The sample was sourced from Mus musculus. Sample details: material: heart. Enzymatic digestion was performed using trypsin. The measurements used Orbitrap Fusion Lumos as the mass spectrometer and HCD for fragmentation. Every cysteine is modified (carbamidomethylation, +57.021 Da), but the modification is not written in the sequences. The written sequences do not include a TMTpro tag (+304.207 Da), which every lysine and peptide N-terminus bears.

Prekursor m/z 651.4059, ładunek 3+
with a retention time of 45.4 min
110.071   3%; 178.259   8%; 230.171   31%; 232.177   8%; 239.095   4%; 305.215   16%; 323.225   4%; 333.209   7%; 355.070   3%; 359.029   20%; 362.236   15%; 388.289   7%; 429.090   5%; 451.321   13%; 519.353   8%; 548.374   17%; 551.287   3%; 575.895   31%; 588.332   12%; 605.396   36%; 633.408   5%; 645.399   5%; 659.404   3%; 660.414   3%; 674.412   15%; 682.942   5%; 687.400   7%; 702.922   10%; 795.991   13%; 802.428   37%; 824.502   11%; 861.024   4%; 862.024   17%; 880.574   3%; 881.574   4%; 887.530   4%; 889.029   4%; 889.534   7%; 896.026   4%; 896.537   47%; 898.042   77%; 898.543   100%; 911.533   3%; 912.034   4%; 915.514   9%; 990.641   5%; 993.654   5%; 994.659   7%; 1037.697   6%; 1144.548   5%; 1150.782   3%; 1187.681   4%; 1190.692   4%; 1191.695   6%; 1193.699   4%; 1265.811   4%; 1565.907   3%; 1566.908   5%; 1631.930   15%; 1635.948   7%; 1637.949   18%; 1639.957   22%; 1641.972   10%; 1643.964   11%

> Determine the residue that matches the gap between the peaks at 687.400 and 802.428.
They sit 115.028 apart, and that matches aspartate (D) (residue mass 115.027).

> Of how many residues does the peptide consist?
Residues: 10.

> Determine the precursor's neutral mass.
1951.196 Da = 3 × (m/z − 1.00728).

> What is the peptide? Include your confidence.
#1 GPEVDIKGPK | confident

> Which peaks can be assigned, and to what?
451.32: y1
548.37: y2
605.40: y3
1037.70: y4
519.35: y4^2
1150.78: y5
575.90: y5^2
1265.81: y6
633.41: y6^2
682.94: y7^2
795.99: y9^2
362.24: b1
588.33: b3
687.40: b4
802.43: b5
915.51: b6
674.41: b7^2
702.92: b8^2
659.40: a4
645.40: prec-H2O^3
305.22: cleaved tag